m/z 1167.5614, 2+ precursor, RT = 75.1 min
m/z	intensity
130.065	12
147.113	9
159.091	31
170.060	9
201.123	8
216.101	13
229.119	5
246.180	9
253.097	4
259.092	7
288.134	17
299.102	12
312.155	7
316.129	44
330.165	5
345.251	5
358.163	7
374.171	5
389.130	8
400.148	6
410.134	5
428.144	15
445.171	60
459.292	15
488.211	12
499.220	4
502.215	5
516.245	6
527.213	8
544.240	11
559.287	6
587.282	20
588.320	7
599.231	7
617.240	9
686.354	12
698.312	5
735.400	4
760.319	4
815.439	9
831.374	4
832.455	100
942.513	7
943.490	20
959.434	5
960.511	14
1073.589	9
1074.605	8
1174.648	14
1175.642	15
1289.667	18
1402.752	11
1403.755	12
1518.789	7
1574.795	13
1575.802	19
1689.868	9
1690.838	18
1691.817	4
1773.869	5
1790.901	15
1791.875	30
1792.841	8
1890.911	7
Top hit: WEEVTDGDLDTLQPFENVVK
Assignment confidence: high
PTMs: none
Molecular formula: C104H156N24O37
Calculated mass: 2333.1063 Da
Precursor mass error: +0.8 ppm
Bond coverage: 15 of 19
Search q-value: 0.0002
From protein: Retroviral-like aspartic protease 1 (ASPRV1, Q53RT3)
Protein's organism: Homo sapiens
Precursor neutral mass: 2333.108 Da
Peptide ends: one end was not made by the enzyme
Peaks accounted for:
147.11 y1
159.09 imm(W)
201.12 VT internal
229.12 EV internal
246.18 y2
259.09 EE internal
288.13 a2
312.16 EVT-H2O internal
316.13 b2
330.17 EVT internal
345.25 y3
358.16 EEV internal
374.17 PFE internal
389.13 TDGD internal
445.17 b3
459.29 y4
488.21 PFEN internal
516.25 a4
544.24 b4
587.28 PFENV internal
686.35 PFENVV internal
735.40 y6
760.32 b6
815.44 y7-NH3
832.46 y7
942.51 y8-H2O
943.49 y8-NH3
960.51 y8
1073.59 y9
1174.65 y10
1175.64 y10 iso1
1289.67 y11
1402.75 y12
1403.76 y12 iso1
1574.80 y14
1575.80 y14 iso1
1773.87 y16-NH3
1790.90 y16

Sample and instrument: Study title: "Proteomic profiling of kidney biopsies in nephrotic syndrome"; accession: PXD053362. Sample source (organism): Homo sapiens. Conditions of this sample: material: laser-microdissected kidney biopsy tissue (FFPE); clinical group: idiopathic nephrotic syndrome. The peptides come from proteins digested with trypsin. For these measurements the instrument was Orbitrap Exploris 480 and fragmentation was done by HCD.